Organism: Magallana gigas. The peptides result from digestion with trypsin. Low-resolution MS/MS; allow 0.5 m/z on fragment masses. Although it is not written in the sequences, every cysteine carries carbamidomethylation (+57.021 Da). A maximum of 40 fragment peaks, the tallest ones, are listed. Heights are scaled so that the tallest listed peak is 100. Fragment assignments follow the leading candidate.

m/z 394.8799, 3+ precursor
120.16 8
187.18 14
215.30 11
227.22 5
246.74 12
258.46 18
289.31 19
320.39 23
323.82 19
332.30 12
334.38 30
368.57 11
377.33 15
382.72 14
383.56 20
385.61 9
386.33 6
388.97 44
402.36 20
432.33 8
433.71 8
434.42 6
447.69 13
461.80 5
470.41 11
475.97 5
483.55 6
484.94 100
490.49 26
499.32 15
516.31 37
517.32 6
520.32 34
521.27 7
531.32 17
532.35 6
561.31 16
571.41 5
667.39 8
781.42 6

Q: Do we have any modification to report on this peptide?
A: The answer is no.

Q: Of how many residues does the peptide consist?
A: A total of 9 residues.

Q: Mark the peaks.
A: {"y4": 516.31, "b4": 520.32, "b5²⁺": 334.38, "y3": 402.36, "y2": 289.31, "y4-NH3": 499.32, "b7²⁺": 447.69, "y5²⁺": 332.30, "y7²⁺": 470.41, "b5": 667.39, "imm F": 120.16, "b4 iso1": 521.27, "y4 iso1": 517.32, "b6": 781.42, "b2-NH3": 227.22}

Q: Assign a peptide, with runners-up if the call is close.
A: DKYIFNLNR
Chance of being right: 0.99
Competing matches: none close

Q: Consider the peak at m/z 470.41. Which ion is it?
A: Identity of m/z 470.41: y7²⁺ - the last 7 residues (YIFNLNR), charge 2+.